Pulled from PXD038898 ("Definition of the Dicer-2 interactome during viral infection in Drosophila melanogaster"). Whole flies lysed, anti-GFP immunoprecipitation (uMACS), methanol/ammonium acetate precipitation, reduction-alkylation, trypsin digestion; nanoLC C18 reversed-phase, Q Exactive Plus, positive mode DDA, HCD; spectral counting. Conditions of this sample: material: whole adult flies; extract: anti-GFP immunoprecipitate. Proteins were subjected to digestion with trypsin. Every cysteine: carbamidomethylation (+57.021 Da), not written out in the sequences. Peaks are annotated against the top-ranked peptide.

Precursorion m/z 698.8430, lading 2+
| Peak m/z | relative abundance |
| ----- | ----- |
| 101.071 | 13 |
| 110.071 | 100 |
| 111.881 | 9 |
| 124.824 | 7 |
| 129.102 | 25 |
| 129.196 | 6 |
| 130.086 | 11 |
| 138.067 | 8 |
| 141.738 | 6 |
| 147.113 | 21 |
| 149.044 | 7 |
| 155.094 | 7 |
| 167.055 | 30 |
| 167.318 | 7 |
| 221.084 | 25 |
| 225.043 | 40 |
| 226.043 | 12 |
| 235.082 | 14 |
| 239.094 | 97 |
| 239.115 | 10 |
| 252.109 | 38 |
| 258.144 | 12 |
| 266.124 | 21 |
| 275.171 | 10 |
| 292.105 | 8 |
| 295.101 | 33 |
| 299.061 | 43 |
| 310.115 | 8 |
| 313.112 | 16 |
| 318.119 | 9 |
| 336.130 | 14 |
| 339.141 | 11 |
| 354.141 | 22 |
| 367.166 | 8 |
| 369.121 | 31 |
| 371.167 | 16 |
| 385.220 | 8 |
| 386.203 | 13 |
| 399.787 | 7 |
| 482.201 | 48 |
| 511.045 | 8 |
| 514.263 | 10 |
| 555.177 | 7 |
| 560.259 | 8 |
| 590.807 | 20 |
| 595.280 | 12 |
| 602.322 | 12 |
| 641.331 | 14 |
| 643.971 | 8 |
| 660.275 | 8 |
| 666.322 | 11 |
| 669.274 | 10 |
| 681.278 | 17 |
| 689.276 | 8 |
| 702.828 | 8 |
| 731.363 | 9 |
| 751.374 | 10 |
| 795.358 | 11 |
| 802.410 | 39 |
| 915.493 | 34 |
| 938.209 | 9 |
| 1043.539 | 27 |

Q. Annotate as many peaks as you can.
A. 101.071 [immonium Q], 110.071 [immonium H], 129.102 [y1-H2O], 130.086 [y1-NH3], 147.113 [y1], 258.144 [y2-NH3], 275.171 [y2], 336.130 [b3-H2O], 354.141 [b3], 385.220 [y3-H2O], 386.203 [y3-NH3], 482.201 [b4], 514.263 [y4-NH3], 590.807 [y10^2], 595.280 [b5], 602.322 [y5], 641.331 [y11^2], 666.322 [b6], 731.363 [y6], 795.358 [b7], 802.410 [y7], 915.493 [y8], 1043.539 [y9]

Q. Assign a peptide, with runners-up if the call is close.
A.
- DTHQIAEAQQQK | 99%

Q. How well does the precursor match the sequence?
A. The mass error is -2.0 ppm, as the calculated m/z is 698.8444.

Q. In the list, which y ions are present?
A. y1, y2, y5, y6, y7, y8, y9, y10 and y11.